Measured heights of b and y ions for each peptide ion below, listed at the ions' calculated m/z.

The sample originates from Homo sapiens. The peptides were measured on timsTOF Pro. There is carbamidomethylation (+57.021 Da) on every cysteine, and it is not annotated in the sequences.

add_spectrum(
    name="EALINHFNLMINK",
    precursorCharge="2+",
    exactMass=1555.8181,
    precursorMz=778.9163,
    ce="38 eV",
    mz=[201.087, 261.156, 314.171, 374.240, 427.255, 505.280, 618.364, 678.357, 732.407, 879.476, 939.468, 1016.535, 1052.552, 1130.578, 1183.593, 1243.662, 1296.677, 1410.720],
    abundance=[100, 48, 55, 51, 8, 19, 31, 21, 41, 34, 10, 67, 8, 30, 18, 20, 31, 30],
    label=["b2", "y2", "b3", "y3", "b4", "y4", "y5", "b6", "y6", "y7", "b8", "y8", "b9", "y9", "b10", "y10", "b11", "b12"]
)

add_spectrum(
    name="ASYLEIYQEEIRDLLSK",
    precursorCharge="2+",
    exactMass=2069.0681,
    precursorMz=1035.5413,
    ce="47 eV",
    mz=[347.229, 435.224, 460.313, 564.266, 677.350, 844.525, 973.568, 1102.610, 1230.669],
    abundance=[97, 18, 100, 85, 54, 92, 32, 28, 16],
    label=["y3", "b4", "y4", "b5", "b6", "y7", "y8", "y9", "y10"]
)

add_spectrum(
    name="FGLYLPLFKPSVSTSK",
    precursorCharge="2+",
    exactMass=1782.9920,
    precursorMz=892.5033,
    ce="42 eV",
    mz=[318.181, 335.193, 422.225, 481.245, 521.293, 594.329, 691.381, 705.378, 833.473, 951.534, 980.541, 1079.629, 1093.625, 1190.678, 1303.762, 1449.814],
    abundance=[100, 32, 40, 37, 15, 30, 18, 35, 8, 32, 35, 16, 18, 46, 15, 7],
    label=["b3", "y3", "y4", "b4", "y5", "b5", "b6", "y7", "y8", "b8", "y9", "b9", "y10", "y11", "y12", "b13"]
)